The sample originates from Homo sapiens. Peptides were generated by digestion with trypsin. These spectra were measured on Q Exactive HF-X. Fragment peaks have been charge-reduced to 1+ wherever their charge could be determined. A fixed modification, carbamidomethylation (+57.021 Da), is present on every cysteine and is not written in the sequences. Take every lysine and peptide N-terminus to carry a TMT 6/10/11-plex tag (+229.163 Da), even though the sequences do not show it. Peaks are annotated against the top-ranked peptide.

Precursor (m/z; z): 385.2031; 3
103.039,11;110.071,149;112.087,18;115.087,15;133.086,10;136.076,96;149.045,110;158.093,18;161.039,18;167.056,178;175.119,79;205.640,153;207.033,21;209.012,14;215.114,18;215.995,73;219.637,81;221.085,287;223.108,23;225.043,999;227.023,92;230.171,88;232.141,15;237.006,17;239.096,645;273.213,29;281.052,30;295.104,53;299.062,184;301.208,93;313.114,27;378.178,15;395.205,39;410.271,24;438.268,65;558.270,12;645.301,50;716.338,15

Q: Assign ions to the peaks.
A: {"110.071": "H immonium", "112.087": "R-NH3 immonium", "136.076": "Y immonium", "158.093": "y1-NH3", "175.119": "y1", "215.114": "y2-NH3", "219.637": "b2++", "230.171": "whole tag", "232.141": "y2", "273.213": "a1", "301.208": "b1", "378.178": "y3-NH3", "395.205": "y3", "410.271": "a2", "438.268": "b2", "558.270": "y4", "645.301": "y5", "716.338": "y6"}

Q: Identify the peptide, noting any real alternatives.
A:
- AHASYYGR | 99%

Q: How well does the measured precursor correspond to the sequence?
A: Theoretical m/z 385.2032; mass error -0.4 ppm.